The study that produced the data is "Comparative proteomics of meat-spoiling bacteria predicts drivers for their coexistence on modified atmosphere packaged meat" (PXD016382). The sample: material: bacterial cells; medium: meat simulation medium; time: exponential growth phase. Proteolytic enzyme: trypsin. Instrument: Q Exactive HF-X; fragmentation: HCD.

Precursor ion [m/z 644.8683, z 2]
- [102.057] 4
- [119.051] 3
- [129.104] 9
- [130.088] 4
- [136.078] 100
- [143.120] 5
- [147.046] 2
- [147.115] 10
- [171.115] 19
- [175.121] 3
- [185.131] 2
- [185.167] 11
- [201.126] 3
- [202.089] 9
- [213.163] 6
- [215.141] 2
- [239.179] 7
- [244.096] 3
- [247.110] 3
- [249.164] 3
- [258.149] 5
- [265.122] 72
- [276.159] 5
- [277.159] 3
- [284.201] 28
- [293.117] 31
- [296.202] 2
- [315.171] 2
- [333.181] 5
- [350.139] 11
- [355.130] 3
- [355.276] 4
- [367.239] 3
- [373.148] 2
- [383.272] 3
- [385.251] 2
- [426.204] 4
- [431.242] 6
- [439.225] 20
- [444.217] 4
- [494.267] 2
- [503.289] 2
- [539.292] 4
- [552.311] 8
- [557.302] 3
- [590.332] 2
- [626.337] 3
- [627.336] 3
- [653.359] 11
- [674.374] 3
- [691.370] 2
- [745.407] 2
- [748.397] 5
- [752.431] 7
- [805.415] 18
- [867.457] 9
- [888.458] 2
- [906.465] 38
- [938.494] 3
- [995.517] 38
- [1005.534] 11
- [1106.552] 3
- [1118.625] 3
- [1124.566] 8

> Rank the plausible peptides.
VALVTGGTSGIGEK
Conf.: 99%

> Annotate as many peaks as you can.
Imm-E = 102.057, y1-H2O = 129.104, y1-NH3 = 130.088, a2 = 143.120, y1 = 147.115, b2 = 171.115, y2-H2O = 258.149, y2 = 276.159, b3 = 284.201, y3-H2O = 315.171, y3 = 333.181, a4 = 355.276, b4 = 383.272, internal ALVT = 385.251, y11-H2O++ = 494.267, y5 = 503.289, y7 = 691.370, y8 = 748.397, y9 = 805.415, y10-H2O = 888.458, y10 = 906.465, y11 = 1005.534, y12 = 1118.625
Probably mixed in: YEGADVTIYEK [z=2] - b2 = 293.117, b3 = 350.139, y3 = 439.225, y4 = 552.311, y5 = 653.359, y6 = 752.431, y7 = 867.457, y8 = 938.494, y9 = 995.517, y10 = 1124.566